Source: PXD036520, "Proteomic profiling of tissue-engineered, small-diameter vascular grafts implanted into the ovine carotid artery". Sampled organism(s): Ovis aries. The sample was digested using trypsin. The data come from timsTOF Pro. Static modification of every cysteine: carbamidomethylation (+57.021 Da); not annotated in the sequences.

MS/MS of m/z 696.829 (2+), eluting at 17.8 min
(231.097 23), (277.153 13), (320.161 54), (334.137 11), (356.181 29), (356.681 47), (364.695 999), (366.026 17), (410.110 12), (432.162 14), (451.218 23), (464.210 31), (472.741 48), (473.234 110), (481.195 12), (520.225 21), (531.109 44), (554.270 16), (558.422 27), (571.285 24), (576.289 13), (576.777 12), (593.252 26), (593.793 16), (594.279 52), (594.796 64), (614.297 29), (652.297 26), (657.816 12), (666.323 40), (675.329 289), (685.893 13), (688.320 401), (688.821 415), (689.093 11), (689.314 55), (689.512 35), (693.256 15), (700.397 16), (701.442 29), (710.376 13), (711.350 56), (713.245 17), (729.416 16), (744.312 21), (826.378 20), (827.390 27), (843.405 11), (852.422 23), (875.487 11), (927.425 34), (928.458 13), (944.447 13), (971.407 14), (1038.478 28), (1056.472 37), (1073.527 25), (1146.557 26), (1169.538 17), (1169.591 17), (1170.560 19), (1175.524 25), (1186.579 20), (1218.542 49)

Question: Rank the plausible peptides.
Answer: (carb)-YIETDPANRDR
Estimated confidence: very likely

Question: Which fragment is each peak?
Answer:
int. ET: 231.097
b2: 320.161
y6-NH3++: 356.181
y6++: 364.695
y8-NH3++: 464.210
int. PANRD: 554.270
y10++: 593.793
y5-NH3: 614.297
precursor-NH3++: 688.320
precursor-NH3++ isotope: 688.821
y6-H2O: 710.376
y6-NH3: 711.350
b6-H2O: 744.312
y7-NH3: 826.378
y7: 843.405
y8-NH3: 927.425
y8: 944.447
y9-NH3: 1056.472
y10-NH3: 1169.538
y10: 1186.579
b10: 1218.542

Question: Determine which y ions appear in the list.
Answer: y6, y7, y8 and y10.